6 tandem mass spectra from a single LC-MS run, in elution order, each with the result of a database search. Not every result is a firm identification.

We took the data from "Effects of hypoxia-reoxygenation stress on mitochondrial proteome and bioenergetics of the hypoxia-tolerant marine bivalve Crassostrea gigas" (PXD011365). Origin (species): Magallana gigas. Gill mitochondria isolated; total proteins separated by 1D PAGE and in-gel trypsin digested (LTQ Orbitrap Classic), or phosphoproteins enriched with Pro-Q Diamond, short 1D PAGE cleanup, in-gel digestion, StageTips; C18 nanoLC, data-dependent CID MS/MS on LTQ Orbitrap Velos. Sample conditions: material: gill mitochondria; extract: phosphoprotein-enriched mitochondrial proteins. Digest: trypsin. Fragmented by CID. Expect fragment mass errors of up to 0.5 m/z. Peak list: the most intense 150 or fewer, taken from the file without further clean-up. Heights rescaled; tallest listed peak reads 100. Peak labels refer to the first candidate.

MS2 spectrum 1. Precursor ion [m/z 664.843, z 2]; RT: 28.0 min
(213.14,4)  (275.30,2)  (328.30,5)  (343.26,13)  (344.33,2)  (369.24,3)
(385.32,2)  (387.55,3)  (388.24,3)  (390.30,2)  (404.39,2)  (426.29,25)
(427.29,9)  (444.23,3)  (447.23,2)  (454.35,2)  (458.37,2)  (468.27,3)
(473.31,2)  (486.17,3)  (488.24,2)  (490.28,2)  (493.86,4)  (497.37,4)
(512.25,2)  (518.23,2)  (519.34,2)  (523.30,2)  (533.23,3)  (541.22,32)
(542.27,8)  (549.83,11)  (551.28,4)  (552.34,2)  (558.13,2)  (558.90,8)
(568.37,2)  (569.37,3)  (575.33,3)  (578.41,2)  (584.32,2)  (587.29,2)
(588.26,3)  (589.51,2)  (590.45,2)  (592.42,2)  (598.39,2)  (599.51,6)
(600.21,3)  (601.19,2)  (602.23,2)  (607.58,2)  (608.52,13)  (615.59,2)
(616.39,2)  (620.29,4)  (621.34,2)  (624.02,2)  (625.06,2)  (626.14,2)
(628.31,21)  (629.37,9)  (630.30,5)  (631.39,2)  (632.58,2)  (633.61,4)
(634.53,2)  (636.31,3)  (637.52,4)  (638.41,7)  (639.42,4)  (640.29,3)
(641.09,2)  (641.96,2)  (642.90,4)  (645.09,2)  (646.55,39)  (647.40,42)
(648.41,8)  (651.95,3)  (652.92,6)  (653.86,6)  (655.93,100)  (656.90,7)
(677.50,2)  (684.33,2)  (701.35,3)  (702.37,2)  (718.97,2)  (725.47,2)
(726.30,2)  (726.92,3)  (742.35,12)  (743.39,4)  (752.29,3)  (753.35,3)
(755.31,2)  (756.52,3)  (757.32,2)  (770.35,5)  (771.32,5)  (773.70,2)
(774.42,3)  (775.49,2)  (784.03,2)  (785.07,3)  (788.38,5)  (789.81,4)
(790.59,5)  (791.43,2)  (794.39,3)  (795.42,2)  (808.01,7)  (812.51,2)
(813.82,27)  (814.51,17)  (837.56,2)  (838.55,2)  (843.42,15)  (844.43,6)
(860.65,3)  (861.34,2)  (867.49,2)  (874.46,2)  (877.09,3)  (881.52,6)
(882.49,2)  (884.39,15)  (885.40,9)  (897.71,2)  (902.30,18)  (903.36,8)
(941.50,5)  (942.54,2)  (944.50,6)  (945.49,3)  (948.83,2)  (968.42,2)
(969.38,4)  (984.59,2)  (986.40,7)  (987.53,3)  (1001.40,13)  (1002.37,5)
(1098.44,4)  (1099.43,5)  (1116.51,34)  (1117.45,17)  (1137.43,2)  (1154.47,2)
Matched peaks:
- b2, 213.14
- y3, 343.26
- y4-H2O, 426.29
- y4-H2O iso1, 427.29
- y4, 444.23
- b5-H2O, 468.27
- b5, 486.17
- y5, 541.22
- y5 iso1, 542.27
- y11-H2O^2+, 549.83
- y11^2+, 558.90
- b6-H2O, 569.37
- b6, 587.29
- y12^2+, 608.52
- y6, 628.31
- y6 iso1, 629.37
- parent-H2O^2+, 655.93
- b7-NH3, 684.33
- b7, 701.35
- y7, 742.35
- y7 iso1, 743.39
- b8-H2O, 770.35
- b8-NH3, 771.32
- b8, 788.38
- y8, 843.42
- y8 iso1, 844.43
- b9-H2O, 867.49
- b9, 885.40
- y9, 944.50
- y9 iso1, 945.49
- b10-H2O, 968.42
- b10-NH3, 969.38
- b10, 986.40
- b10 iso1, 987.53
- y10, 1001.40
- y10 iso1, 1002.37
- y11-NH3, 1099.43
- y11, 1116.51
- y11 iso1, 1117.45
- b12, 1154.47
Top candidate: IVN[+0.9840]GTTNSPTPAR
Estimated confidence: 0.99
Modifications: deamidation on N3 | Observed mass: 1327.671 Da

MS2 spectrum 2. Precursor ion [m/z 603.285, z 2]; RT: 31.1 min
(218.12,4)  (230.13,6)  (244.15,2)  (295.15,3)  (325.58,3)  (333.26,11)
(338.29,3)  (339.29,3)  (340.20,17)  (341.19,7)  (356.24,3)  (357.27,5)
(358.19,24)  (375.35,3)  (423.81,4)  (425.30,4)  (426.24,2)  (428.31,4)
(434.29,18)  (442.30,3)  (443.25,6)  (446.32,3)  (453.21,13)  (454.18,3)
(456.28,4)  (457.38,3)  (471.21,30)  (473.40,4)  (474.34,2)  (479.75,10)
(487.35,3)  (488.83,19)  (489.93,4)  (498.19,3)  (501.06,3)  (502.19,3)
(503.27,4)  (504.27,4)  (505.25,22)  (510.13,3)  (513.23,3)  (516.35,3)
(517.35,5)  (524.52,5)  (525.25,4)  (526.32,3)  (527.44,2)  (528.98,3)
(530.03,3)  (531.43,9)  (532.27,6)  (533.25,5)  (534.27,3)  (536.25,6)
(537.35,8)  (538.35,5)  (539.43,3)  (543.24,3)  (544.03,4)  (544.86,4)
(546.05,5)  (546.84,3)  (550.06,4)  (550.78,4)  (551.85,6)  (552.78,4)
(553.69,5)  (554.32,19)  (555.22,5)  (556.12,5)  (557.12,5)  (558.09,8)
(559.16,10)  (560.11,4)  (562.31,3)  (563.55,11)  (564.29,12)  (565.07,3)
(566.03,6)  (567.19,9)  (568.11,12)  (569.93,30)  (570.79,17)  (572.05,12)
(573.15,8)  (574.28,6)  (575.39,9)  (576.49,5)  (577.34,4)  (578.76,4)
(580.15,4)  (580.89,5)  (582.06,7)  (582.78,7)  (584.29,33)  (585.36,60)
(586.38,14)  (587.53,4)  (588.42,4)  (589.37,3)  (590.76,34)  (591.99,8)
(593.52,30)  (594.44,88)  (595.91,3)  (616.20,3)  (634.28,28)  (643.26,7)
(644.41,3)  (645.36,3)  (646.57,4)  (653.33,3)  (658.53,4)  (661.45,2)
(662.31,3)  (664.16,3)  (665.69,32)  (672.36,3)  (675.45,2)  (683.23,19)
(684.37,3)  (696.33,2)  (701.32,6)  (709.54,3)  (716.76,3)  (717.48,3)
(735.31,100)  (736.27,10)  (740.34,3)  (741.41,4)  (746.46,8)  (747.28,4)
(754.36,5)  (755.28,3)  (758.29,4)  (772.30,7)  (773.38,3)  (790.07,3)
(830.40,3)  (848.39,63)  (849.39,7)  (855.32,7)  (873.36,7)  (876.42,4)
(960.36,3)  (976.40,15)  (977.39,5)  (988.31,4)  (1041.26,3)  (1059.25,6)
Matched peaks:
- y2, 218.12
- b2, 230.13
- y3, 333.26
- b3-H2O, 340.20
- b3, 358.19
- y4, 434.29
- b4-H2O, 453.21
- b4, 471.21
- y9-H2O^2+, 479.75
- y9^2+, 488.83
- y5, 505.25
- b5-H2O, 554.32
- parent-H2O^2+, 594.44
- y6, 634.28
- b6-H2O, 683.23
- b6-H2O iso1, 684.37
- b6, 701.32
- y7, 735.31
- y7 iso1, 736.27
- b7-H2O, 754.36
- b7, 772.30
- b7 iso1, 773.38
- y8-H2O, 830.40
- y8, 848.39
- y8 iso1, 849.39
- b8-H2O, 855.32
- b8, 873.36
- y9, 976.40
- y9 iso1, 977.39
- b9, 988.31
Top candidate: [+57.0215]-DGQITEATDAK
Estimated confidence: 0.50
Runners-up: D[+57.0215]GQITEATDAK, 0.15
Observed mass: 1204.555 Da

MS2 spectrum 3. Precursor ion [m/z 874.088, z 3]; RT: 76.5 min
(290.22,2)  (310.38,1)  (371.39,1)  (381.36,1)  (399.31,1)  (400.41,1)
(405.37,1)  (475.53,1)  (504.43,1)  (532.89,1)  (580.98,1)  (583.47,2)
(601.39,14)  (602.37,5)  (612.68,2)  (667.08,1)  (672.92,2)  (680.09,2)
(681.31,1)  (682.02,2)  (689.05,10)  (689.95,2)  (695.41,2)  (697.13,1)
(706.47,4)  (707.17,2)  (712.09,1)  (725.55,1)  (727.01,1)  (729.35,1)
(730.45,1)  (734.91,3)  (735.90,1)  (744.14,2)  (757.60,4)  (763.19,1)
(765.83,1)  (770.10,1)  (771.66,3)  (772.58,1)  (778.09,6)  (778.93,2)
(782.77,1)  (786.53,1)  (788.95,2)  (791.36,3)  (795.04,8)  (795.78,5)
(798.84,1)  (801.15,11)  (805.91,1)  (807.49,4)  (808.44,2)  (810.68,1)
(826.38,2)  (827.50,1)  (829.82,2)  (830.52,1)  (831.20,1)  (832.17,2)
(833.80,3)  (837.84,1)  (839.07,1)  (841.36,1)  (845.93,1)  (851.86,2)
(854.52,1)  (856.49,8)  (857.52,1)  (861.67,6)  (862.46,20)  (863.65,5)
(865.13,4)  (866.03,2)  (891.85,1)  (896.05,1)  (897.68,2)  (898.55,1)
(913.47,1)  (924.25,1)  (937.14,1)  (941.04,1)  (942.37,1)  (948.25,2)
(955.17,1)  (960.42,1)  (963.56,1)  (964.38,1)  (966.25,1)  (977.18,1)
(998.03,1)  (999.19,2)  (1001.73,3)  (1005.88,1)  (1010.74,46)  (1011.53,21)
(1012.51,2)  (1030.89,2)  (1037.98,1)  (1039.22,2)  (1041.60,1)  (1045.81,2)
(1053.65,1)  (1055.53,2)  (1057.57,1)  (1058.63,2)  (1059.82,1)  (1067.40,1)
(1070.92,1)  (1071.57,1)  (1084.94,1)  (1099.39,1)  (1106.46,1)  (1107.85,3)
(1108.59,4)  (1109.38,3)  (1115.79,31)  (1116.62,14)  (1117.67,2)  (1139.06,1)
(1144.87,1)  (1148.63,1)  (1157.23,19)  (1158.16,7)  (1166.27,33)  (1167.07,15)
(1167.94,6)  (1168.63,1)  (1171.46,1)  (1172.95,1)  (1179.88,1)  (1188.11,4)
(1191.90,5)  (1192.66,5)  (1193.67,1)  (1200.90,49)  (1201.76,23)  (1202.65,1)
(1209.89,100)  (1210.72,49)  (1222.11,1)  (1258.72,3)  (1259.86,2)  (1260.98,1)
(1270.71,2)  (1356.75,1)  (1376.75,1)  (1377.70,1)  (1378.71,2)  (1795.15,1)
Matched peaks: none made
Top candidate: no confident match
Observed mass: 2619.242 Da

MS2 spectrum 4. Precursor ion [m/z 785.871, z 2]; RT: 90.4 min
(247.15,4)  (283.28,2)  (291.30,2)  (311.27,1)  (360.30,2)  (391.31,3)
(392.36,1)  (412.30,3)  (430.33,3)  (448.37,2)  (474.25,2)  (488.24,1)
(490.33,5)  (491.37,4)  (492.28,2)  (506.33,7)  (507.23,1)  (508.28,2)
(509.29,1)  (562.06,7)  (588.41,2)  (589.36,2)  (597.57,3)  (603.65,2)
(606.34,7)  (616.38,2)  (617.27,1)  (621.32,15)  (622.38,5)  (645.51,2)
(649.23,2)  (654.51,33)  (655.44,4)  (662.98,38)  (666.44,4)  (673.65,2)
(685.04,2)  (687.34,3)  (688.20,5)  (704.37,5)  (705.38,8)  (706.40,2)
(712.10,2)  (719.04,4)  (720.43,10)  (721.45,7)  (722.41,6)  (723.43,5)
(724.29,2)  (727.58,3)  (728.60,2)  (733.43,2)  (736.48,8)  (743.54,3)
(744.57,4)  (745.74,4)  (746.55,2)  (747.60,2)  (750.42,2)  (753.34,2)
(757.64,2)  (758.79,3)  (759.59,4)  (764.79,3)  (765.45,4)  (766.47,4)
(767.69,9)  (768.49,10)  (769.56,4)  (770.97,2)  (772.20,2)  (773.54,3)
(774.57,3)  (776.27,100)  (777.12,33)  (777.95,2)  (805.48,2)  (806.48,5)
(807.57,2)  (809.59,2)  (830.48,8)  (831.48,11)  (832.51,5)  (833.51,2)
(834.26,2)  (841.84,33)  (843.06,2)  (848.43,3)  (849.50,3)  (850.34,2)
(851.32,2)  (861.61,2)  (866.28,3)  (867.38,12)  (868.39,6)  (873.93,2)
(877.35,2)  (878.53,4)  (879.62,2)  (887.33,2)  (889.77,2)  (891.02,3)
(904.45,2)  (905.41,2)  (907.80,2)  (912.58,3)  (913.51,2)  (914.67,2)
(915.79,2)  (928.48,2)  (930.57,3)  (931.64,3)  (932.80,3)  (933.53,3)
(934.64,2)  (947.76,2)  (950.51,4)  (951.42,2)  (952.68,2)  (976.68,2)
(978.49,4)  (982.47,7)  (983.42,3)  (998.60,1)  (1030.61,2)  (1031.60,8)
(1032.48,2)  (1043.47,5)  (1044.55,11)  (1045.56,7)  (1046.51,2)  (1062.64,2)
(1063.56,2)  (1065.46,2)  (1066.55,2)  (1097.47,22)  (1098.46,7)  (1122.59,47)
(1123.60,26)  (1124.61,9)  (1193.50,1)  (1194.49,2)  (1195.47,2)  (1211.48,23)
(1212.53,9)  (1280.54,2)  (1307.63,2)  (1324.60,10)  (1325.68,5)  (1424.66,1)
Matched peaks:
- b2, 247.15
- y3, 291.30
- b3, 360.30
- y5, 506.33
- y5 iso1, 507.23
- b5, 589.36
- y6, 621.32
- y6 iso1, 622.38
- y12^2+, 662.98
- b6-NH3, 687.34
- b6, 704.37
- y7, 720.43
- y13^2+, 736.48
- y8, 867.38
- y8 iso1, 868.39
- b8-NH3, 933.53
- b8, 950.51
- b8 iso1, 951.42
- y9, 982.47
- y9 iso1, 983.42
- b9, 1065.46
- b9 iso1, 1066.55
- y10, 1097.47
- y10 iso1, 1098.46
- y11, 1211.48
- y11 iso1, 1212.53
- y12-NH3, 1307.63
- y12, 1324.60
- y12 iso1, 1325.68
Top candidate: VFINN[+0.9840]DFVDSQSGK
Estimated confidence: 0.95
Modifications: deamidation on N5 | Species: Magallana gigas | Observed mass: 1569.727 Da

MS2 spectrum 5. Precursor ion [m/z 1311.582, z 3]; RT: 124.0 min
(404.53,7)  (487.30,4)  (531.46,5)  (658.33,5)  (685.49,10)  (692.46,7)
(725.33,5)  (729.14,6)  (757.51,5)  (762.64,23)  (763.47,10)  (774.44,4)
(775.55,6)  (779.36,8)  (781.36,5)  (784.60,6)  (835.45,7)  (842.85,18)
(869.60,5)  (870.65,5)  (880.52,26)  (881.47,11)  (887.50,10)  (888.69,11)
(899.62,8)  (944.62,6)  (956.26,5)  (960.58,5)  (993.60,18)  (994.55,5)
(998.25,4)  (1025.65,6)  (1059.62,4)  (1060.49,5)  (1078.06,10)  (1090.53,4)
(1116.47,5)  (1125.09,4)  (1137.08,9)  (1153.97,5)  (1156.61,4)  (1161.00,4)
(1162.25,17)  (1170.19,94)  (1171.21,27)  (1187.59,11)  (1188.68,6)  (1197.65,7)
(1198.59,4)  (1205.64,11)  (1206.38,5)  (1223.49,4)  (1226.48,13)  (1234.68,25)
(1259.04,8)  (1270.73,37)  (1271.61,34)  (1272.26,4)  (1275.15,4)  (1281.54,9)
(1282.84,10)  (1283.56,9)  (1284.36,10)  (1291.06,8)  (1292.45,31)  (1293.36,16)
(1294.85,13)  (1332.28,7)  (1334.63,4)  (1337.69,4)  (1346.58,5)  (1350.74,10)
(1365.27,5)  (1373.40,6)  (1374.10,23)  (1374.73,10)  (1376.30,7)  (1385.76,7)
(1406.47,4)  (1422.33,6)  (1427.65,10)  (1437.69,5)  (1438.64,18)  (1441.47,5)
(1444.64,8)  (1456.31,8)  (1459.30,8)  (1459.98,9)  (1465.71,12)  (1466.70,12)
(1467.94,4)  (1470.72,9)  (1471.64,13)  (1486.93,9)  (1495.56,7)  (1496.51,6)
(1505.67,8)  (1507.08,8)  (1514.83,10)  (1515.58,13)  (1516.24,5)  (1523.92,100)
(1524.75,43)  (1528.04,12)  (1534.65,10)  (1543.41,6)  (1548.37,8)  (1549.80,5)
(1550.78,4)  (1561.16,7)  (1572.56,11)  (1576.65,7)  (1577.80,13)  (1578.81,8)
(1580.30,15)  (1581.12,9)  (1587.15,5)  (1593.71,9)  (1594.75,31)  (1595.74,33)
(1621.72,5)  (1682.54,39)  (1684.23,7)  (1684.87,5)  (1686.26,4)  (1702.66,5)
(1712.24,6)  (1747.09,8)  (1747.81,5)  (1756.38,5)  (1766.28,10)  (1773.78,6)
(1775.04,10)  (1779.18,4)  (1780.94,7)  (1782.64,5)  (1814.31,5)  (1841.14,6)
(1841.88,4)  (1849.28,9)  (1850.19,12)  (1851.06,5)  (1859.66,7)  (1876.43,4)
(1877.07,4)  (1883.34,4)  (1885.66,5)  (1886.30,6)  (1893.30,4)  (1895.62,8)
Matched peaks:
- y12^2+, 685.49
- y6, 692.46
- y14^2+, 762.64
- b7, 774.44
- y7, 779.36
- y8, 880.52
- y8 iso1, 881.47
- b8, 887.50
- b9, 944.62
- y9, 993.60
- y9 iso1, 994.55
- b10, 1059.62
- y19^2+, 1078.06
- y10, 1156.61
- y21^2+, 1170.19
- b12, 1187.59
- b12 iso1, 1188.68
- b22^2+, 1205.64
- y22^2+, 1234.68
- y11, 1270.73
- y11 iso1, 1271.61
- b24^2+, 1282.84
- y23^2+, 1292.45
- b13, 1350.74
- b14, 1465.71
- b14 iso1, 1466.70
- b27^2+, 1470.72
- y28-H2O^2+, 1514.83
- y14 or y28^2+, 1523.92
- b29^2+ or b15-NH3, 1577.80
- y29^2+, 1580.30
- b15, 1594.75
- b15 iso1, 1595.74
- y31^2+, 1682.54
- y32^2+, 1747.09
Top candidate: QQLAEGFLGN[+0.9840]GAYDEPSNENNC[+57.0215]PGVNYLTSQC[+57.0215]SVAK
Estimated confidence: 0.80
Observed mass: 3931.724 Da

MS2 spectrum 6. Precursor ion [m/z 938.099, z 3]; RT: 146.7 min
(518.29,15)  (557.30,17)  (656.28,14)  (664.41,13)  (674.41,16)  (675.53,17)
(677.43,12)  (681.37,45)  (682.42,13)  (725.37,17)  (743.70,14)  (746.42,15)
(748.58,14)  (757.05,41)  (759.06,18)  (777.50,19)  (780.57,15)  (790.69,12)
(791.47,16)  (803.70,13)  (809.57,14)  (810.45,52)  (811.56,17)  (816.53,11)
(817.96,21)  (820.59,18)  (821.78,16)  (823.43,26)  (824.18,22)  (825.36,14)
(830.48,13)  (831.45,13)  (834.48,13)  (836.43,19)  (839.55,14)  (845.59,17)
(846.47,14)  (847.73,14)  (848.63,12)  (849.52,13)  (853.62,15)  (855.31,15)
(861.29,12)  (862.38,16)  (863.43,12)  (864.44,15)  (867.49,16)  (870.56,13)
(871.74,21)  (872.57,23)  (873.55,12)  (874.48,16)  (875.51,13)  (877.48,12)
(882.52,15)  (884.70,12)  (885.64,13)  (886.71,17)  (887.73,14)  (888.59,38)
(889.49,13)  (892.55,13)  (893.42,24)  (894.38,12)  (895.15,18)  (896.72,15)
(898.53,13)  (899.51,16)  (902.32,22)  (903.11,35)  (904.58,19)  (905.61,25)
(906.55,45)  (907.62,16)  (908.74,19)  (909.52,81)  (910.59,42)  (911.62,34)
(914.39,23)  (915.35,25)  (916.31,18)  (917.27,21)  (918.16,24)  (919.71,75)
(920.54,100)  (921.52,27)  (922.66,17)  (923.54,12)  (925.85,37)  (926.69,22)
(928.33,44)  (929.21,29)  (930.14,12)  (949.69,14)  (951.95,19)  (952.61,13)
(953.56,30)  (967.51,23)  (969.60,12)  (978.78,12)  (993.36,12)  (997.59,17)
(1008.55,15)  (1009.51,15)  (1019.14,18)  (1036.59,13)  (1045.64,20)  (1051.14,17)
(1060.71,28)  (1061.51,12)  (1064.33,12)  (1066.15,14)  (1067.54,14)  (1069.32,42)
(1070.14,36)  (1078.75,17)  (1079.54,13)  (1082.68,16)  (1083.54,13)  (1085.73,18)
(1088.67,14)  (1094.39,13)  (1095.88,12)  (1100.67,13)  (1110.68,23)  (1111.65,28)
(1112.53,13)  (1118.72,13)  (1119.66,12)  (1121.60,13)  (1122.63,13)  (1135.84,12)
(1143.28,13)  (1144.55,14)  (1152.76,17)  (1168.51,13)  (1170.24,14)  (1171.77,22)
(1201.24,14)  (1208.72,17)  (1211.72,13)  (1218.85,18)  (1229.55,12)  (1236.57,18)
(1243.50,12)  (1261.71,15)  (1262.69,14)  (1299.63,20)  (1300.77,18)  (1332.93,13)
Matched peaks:
- y4, 518.29
- b5-H2O, 557.30
- b6, 674.41
- y11^2+, 675.53
- y5, 681.37
- y5 iso1, 682.42
- y12^2+, 757.05
- y6, 810.45
- y6 iso1, 811.56
- b14^2+, 845.59
- b8, 906.55
- b8 iso1, 907.62
- y7, 909.52
- y7 iso1, 910.59
- y15^2+, 953.56
- y8, 1008.55
- y16^2+, 1019.14
- b18^2+, 1066.15
- y17^2+ or b9, 1069.32
- y9, 1122.63
- b20^2+, 1211.72
- y10, 1236.57
- b11, 1299.63
- b11 iso1, 1300.77
Top candidate: ETQTDVTMYTEYLNNVVEYQTNR via the M+1 peak
Estimated confidence: 0.99
Modifications: none | Species: Magallana gigas | Observed mass: 2811.275 Da (M+1 peak)